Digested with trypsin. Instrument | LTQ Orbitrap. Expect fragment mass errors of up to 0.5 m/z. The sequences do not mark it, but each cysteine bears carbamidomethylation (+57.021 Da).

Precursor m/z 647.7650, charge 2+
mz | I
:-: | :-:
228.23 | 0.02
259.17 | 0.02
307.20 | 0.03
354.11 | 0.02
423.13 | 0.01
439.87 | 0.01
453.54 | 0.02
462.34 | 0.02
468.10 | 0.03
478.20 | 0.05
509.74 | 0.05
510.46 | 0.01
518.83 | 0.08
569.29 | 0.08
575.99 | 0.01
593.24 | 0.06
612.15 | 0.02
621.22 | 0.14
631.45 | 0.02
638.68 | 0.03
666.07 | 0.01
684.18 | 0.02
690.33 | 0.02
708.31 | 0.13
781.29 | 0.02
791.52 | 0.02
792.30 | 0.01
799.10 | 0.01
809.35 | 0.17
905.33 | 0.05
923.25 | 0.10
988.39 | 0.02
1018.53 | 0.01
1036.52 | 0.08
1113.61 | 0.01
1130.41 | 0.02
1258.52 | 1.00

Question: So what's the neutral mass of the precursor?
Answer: 1293.515 Da [(m/z − 1.00728) × 2].

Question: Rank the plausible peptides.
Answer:
1) EELNTDDGNCK - 0.99

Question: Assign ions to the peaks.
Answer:
259.17,b2+
307.20,y2+
462.34,y8++
468.10,b4-H2O+
478.20,y4+
509.74,y9-H2O++
518.83,y9++
569.29,b5-H2O+
593.24,y5+
638.68,p-H2O++
690.33,y6-H2O+
708.31,y6+
809.35,y7+
905.33,y8-H2O+
923.25,y8+
988.39,b9+
1036.52,y9+
1130.41,b10-H2O+